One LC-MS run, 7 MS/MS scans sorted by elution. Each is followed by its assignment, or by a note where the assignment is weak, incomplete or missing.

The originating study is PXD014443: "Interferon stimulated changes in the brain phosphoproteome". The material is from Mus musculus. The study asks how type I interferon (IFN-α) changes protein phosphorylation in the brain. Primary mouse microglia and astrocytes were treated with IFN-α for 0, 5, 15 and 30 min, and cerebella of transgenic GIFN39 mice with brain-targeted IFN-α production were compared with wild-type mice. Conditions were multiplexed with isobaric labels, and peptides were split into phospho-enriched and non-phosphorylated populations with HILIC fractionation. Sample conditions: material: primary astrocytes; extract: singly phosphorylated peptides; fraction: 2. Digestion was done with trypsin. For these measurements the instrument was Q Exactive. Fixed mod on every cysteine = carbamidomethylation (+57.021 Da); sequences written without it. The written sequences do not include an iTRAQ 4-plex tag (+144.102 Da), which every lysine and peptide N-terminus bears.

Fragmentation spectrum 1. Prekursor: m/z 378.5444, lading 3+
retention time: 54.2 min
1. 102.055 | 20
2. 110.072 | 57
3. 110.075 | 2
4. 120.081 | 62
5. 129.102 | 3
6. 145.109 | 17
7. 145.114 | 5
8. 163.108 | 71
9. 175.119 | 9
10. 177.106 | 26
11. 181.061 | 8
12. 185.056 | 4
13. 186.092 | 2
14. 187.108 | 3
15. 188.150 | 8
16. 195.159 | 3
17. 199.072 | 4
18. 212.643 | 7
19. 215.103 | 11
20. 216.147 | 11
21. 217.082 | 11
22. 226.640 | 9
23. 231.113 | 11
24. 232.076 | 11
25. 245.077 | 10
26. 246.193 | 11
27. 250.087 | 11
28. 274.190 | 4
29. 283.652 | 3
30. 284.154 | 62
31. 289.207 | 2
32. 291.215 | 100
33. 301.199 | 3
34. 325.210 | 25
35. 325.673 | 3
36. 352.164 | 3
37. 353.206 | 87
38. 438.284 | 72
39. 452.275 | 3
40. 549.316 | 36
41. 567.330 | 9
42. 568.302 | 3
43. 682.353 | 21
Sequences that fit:
1. AHVDEFK (prob. 0.99)
Annotated peaks: imm. E at 102.055, imm. H at 110.072, imm. F at 120.081, cleaved tag at 145.109, b2++ at 177.106, int. VD-CO at 187.108, a1 at 188.150, int. VD at 215.103, b1 at 216.147, int. DE-CO at 217.082, b3++ at 226.640, int. DE at 245.077, y1-NH3 at 274.190, b4++ at 284.154, y1 at 291.215, a2 at 325.210, int. HVD at 352.164, b2 at 353.206, y2 at 438.284, b3 at 452.275, y3-H2O at 549.316, y3 at 567.330, y4 at 682.353

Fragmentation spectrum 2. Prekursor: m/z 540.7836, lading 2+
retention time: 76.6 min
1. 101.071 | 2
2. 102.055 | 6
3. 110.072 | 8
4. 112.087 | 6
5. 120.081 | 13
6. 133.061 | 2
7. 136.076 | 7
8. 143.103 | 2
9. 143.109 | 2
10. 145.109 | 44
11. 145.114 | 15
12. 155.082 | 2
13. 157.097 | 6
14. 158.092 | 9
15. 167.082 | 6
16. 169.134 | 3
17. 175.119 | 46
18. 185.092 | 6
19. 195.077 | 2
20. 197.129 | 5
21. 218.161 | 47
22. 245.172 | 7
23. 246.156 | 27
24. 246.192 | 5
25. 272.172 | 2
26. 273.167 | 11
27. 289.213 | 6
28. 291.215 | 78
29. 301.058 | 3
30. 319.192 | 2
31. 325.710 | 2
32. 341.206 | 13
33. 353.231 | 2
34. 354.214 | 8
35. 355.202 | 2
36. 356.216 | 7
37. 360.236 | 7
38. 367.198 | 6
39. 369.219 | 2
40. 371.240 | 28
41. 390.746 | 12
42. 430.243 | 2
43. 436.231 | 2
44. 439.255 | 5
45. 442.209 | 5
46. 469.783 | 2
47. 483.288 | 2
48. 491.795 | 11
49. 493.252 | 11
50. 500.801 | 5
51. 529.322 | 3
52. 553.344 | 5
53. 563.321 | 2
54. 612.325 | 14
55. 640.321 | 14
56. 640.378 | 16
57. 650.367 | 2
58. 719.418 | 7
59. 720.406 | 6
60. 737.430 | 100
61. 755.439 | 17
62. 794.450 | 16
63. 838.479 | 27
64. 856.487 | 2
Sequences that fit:
1. TPSIS(+79.97)PVR (prob. 0.99)
Annotated peaks: imm. R-NH3 at 112.087, cleaved tag at 145.109, int. PS-CO at 157.097, y1-NH3 at 158.092, int. PS-H2O at 167.082, int. PV-CO at 169.134, y1 at 175.119, int. PS at 185.092, int. PV at 197.129, a1 at 218.161, b1 at 246.156, y3-H2O at 353.231, y3-NH3 at 354.214, y7-H3PO4++ at 369.219, y3 at 371.240, b3 at 430.243, p-H3PO4++ at 491.795, y5-H3PO4 at 553.344, y6-H3PO4 at 640.378, y7-H3PO4 at 737.430

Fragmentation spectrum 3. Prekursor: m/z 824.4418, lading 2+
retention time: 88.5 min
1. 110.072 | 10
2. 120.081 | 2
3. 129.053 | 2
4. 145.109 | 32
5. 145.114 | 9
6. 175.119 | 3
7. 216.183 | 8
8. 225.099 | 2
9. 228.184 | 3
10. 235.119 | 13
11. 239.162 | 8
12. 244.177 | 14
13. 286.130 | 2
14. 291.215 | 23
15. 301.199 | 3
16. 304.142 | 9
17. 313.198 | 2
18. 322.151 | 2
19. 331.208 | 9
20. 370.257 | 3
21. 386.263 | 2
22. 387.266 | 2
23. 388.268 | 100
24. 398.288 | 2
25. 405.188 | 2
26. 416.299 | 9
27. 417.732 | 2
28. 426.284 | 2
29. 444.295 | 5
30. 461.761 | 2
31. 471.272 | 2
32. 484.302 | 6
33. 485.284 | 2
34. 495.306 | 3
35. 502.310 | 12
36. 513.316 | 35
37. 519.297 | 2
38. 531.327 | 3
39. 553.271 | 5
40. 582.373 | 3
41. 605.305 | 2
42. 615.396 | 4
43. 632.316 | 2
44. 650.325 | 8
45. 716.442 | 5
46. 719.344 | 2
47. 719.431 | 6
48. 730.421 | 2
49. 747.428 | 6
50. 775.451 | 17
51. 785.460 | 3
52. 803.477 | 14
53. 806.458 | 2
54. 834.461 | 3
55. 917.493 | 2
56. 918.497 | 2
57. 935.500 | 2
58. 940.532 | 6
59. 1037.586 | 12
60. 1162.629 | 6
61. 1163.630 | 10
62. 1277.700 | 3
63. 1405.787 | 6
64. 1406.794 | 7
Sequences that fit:
1. VSLS(+79.97)PHSTLNPK (prob. 0.99)
Annotated peaks: imm. H at 110.072, cleaved tag at 145.109, a1 at 216.183, int. HS at 225.099, int. PH at 235.119, b1 at 244.177, y1 at 291.215, int. PHS-H2O at 304.142, b2-H2O at 313.198, int. PHS at 322.151, b2 at 331.208, y2-H2O at 370.257, y2 at 388.268, a3 at 416.299, b7-H3PO4++ at 417.732, b3-H2O at 426.284, b3 at 444.295, y7-H2O++ at 461.761, y3-H2O at 484.302, y3-NH3 at 485.284, y3 at 502.310, b4-H3PO4 at 513.316, y8++ at 519.297, y4 at 615.396, int. PHSTLN at 650.325, y5 at 716.442, b6-H3PO4 at 747.428, p-H3PO4++ at 775.451, y6-H2O at 785.460, y6 at 803.477, b7-H3PO4 at 834.461, b8-H3PO4 at 935.500, y7 at 940.532, y8 at 1037.586, b10-H3PO4 at 1162.629

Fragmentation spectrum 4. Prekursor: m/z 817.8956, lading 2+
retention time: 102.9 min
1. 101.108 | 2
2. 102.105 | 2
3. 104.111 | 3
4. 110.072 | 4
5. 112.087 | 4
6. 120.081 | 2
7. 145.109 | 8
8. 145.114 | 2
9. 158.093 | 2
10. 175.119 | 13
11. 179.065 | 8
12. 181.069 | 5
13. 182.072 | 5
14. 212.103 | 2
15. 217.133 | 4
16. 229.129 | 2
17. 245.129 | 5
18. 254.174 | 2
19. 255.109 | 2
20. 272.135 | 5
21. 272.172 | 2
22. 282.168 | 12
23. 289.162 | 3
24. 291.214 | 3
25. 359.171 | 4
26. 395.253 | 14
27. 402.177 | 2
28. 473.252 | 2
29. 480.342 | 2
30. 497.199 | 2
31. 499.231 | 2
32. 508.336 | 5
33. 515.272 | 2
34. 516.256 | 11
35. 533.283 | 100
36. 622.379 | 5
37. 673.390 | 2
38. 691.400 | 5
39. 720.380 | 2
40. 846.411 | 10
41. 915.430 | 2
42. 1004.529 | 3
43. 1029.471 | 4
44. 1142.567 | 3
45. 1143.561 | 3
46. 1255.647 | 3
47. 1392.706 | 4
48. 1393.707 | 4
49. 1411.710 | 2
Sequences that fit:
1. HLLNS(+79.97)PTDPFNR (prob. 0.99)
Annotated peaks: imm. H at 110.072, imm. R-NH3 at 112.087, imm. F at 120.081, cleaved tag at 145.109, y1-NH3 at 158.093, y1 at 175.119, int. PF-CO at 217.133, int. PF at 245.129, a1 at 254.174, y2-NH3 at 272.135, b1 at 282.168, y2 at 289.162, int. PFN at 359.171, b2 at 395.253, a3 at 480.342, b3 at 508.336, y4-H2O at 515.272, y4-NH3 at 516.256, y4 at 533.283, b4 at 622.379, b5-H3PO4 at 691.400, y7 at 846.411, y8-H3PO4 at 915.430, b8-H3PO4 at 1004.529, y9-H3PO4 at 1029.471, y10-H3PO4 at 1142.567, y10-H3PO4 13C at 1143.561, y11-H3PO4 at 1255.647

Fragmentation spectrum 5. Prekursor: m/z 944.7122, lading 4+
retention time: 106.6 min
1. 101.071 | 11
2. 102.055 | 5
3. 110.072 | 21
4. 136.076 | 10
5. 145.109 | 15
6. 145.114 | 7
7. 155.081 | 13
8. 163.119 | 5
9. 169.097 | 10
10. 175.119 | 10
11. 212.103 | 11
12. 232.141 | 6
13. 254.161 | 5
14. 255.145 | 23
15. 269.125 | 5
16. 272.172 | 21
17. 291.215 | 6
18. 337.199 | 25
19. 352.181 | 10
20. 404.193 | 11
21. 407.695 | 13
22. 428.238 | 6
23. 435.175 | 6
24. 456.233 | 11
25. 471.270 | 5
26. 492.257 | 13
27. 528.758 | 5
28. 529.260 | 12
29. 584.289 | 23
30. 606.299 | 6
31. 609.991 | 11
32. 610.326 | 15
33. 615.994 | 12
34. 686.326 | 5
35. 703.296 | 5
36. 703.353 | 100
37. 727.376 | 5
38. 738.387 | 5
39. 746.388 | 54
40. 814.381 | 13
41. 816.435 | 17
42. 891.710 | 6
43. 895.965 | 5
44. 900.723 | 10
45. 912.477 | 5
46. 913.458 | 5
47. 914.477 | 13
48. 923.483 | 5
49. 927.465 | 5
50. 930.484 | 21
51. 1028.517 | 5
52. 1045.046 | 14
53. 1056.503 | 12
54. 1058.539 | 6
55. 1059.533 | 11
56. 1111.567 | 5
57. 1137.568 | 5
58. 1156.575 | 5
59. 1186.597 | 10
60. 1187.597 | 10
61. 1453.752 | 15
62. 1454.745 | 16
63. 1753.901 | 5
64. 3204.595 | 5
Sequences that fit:
1. SSHQTELEVPRT(+79.97)PRTPTT(+79.97)PGLGAQNLPNGYPR (prob. 0.65)
2. SSHQTELEVPRTPRT(+79.97)PTT(+79.97)PGLGAQNLPNGYPR (prob. 0.15)
3. SSHQTELEVPRT(+79.97)PRT(+79.97)PTTPGLGAQNLPNGYPR (prob. 0.10)
4. SSHQTELEVPRT(+79.97)PRTPT(+79.97)TPGLGAQNLPNGYPR (prob. 0.05)
Same sequence; the site is what is uncertain.
Annotated peaks under the best match: imm. Q at 101.071, imm. E at 102.055, imm. H at 110.072, imm. Y at 136.076, cleaved tag at 145.109, int. PG at 155.081, y1 at 175.119, int. PN at 212.103, b1 at 232.141, y2-H2O at 254.161, y2-NH3 at 255.145, int. PNG at 269.125, y2 at 272.172, y6++ at 352.181, b6++ at 407.695, a3 at 428.238, int. PRT(+79.97) at 435.175, b3 at 456.233, y4 at 492.257, b8++ at 528.758, b4 at 584.289, y5 at 606.299, y6-NH3 at 686.326, y6 at 703.353, y14++ at 727.376, b12-H3PO4++ at 746.388, b6 at 814.381, y7 at 816.435, y8-NH3 at 913.458, b15-H3PO4++ at 923.483, b7 at 927.465, y8 at 930.484, a8 at 1028.517, y20-H3PO4++ at 1045.046, b8 at 1056.503, y9 at 1058.539, b9-H2O at 1137.568, y11 at 1186.597, y11 13C at 1187.597, y14 at 1453.752, y14 13C at 1454.745

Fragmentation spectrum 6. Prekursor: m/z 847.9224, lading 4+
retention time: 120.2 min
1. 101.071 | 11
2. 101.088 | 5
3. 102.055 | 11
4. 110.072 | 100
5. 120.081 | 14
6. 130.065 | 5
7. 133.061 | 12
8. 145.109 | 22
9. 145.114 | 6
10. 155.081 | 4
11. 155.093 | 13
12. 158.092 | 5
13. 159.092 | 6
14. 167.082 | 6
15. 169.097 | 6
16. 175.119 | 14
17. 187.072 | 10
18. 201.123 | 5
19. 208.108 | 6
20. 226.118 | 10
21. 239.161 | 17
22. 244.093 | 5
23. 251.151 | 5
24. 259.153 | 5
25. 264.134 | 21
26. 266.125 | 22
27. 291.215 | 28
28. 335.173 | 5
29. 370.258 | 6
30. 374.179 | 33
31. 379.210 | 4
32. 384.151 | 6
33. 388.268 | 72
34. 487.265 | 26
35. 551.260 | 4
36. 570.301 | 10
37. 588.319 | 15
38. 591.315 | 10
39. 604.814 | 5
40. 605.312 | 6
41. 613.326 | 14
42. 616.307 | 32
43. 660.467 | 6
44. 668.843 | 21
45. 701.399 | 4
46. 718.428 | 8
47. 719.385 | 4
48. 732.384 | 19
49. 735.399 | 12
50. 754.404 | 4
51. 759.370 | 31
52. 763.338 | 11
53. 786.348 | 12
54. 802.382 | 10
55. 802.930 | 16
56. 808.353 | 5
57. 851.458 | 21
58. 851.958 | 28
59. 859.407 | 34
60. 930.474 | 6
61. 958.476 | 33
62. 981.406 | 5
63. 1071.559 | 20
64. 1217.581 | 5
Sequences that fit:
1. NDIEWGVLHQPSS(+79.97)PPAGSEESTWKPK (prob. 0.85)
2. NDIEWGVLHQPS(+79.97)SPPAGSEESTWKPK (prob. 0.15)
Same sequence; the site is what is uncertain.
Annotated peaks under the best match: imm. Q at 101.071, imm. E at 102.055, imm. H at 110.072, cleaved tag at 145.109, imm. W at 159.092, int. PA at 169.097, int. QP at 226.118, int. LH at 251.151, b1 at 259.153, int. HQ at 266.125, y1 at 291.215, y2-H2O at 370.258, b2 at 374.179, int. LHQ at 379.210, y2 at 388.268, b3 at 487.265, b9++ at 604.814, b9++ 13C at 605.312, b4 at 616.307, y3 at 660.467, b10++ at 668.843, y11++ at 754.404, b5 at 802.382, y12++ at 802.930, y13++ at 851.458, y13++ 13C at 851.958, b6 at 859.407, b7 at 958.476, b8 at 1071.559

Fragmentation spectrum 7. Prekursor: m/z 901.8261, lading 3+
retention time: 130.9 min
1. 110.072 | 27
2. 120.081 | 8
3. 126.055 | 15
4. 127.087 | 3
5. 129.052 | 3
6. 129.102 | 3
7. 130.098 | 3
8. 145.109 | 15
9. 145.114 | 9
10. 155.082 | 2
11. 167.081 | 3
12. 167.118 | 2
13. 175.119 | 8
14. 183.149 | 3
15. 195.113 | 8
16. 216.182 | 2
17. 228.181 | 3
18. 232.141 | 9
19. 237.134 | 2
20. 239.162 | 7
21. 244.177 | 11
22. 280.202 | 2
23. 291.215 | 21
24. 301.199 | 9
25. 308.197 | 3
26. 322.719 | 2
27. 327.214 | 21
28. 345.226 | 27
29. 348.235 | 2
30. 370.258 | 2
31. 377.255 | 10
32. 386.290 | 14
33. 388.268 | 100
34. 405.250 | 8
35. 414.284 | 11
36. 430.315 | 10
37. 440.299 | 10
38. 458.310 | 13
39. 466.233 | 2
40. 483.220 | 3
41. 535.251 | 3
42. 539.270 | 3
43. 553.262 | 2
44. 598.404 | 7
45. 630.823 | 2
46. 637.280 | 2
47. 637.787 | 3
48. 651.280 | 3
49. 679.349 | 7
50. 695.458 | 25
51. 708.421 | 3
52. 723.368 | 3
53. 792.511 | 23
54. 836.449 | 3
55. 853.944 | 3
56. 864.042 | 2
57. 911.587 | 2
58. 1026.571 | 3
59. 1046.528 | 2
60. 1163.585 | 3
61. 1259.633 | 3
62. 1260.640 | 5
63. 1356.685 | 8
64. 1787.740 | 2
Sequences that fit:
1. VTIPPPS(+79.97)SSVAISNHVTPPPIPK (prob. 0.30)
2. VTIPPPSS(+79.97)SVAISNHVTPPPIPK (prob. 0.30)
3. VTIPPPSSS(+79.97)VAISNHVTPPPIPK (prob. 0.25)
Same sequence; the site is what is uncertain.
Annotated peaks under the best match: imm. H at 110.072, cleaved tag at 145.109, int. PP-CO at 167.118, int. PP at 195.113, a1 at 216.182, int. HV at 237.134, b1 at 244.177, y1 at 291.215, int. IPP at 308.197, b2-H2O at 327.214, b2 at 345.226, y5++ at 348.235, y2-H2O at 370.258, y2 at 388.268, int. IPPP at 405.250, a3 at 430.315, b3-H2O at 440.299, b3 at 458.310, y4 at 598.404, y5 at 695.458, y6 at 792.511, b11 at 1260.640